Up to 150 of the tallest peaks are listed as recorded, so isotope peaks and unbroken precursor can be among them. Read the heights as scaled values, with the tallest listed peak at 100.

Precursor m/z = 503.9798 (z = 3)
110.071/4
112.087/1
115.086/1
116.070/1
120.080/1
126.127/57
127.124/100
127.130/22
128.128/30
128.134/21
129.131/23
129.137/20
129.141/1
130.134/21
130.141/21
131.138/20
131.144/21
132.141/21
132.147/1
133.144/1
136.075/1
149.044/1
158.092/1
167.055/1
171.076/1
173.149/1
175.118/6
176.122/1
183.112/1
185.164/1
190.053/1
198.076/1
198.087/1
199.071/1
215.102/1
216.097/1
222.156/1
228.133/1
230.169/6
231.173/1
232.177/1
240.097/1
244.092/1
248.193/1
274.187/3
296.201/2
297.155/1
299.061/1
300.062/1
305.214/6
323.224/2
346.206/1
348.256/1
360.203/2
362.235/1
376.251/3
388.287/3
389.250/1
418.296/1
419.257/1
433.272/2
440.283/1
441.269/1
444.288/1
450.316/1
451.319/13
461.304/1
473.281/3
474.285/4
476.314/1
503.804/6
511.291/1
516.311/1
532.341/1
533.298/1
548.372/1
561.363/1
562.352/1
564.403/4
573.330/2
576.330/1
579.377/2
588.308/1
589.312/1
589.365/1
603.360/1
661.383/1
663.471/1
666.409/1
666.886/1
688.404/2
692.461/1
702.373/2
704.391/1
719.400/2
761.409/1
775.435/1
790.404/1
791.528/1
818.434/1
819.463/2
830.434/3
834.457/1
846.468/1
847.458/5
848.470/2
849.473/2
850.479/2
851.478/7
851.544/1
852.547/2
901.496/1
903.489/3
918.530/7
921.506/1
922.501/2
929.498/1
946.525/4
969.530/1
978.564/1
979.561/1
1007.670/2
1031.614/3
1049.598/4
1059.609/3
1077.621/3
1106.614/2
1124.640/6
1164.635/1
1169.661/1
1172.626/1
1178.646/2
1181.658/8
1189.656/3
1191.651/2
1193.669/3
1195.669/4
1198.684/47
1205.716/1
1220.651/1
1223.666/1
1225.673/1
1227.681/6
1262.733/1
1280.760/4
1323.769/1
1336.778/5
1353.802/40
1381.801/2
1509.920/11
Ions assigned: y1+ +K[+304.2071] = 451.319, y2+ +I = 564.403, y3+ +V = 663.471, y4+ +Q = 791.528, b3+ +[+304.2071]-REE = 719.400, b3++ = 360.203, b4+ +Q = 847.458, b5+ +V = 946.525, b6+ +I = 1059.609, b2-NH3+ = 573.330, b3-NH3+ = 702.373, b4-NH3+ = 830.434, b5-NH3+ = 929.498, a4+ = 819.463, a5+ = 918.530, a6+ = 1031.614, prec+ = 1509.920, imm. R-NH3 = 112.087, whole tag = 305.214, reporter ion = 126.127, reporter ion = 127.124, reporter ion = 127.130, reporter ion = 128.128, reporter ion = 128.134, reporter ion = 129.131, reporter ion = 129.137, reporter ion = 129.141, reporter ion = 130.134, reporter ion = 130.141, reporter ion = 131.138, reporter ion = 131.144, reporter ion = 132.141, reporter ion = 132.147, reporter ion = 133.144
Sequences that fit:
1) [+304.2071]-REEQVIK[+304.2071] (confident)
Modifications: a TMTpro tag on the N-terminus and a TMTpro tag on K7
Precursor error: +0.3 ppm
Explained intensity: 62%
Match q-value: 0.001
Protein's organism: Mus musculus
Precursor neutral mass: 1508.918 Da

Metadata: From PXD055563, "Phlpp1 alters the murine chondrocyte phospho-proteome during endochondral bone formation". Derived from Mus musculus. Experimental condition: material: chondrocytes; extract: total protein (unenriched); fraction: 11. Digested with trypsin. For these measurements the instrument was Orbitrap Fusion Lumos.